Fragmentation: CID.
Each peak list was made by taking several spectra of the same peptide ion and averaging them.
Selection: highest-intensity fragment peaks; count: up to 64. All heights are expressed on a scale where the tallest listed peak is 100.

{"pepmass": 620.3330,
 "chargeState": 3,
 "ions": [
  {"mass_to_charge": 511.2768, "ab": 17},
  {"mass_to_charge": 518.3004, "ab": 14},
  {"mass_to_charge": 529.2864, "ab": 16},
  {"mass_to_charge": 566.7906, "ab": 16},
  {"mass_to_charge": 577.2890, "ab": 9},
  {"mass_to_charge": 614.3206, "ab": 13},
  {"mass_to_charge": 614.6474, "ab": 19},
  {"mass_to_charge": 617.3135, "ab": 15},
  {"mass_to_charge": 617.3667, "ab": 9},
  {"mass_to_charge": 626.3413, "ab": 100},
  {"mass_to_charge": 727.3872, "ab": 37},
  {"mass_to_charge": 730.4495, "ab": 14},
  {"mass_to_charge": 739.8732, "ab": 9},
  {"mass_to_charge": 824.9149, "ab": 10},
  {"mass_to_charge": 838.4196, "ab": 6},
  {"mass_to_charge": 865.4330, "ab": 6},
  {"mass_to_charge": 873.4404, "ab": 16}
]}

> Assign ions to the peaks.
y5-H2O (511.2768), b5 (518.3004), y5 (529.2864), b10²⁺ (566.7906), precursor-H2O³⁺ (614.3206), precursor-NH3³⁺ (614.6474), b11²⁺ (617.3135), internal-PVAHIV (617.3667), y6 (626.3413), y7 (727.3872), b7 (730.4495), y15²⁺ (824.9149), y8-NH3 (838.4196), y16²⁺ (873.4404)

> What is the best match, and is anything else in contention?
LPVAHIVC[Carbamidomethyl]NQTPPVGEK (confident)

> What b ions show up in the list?
b5, b7, b10 and b11.

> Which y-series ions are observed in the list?
y5, y6, y7, y15 and y16.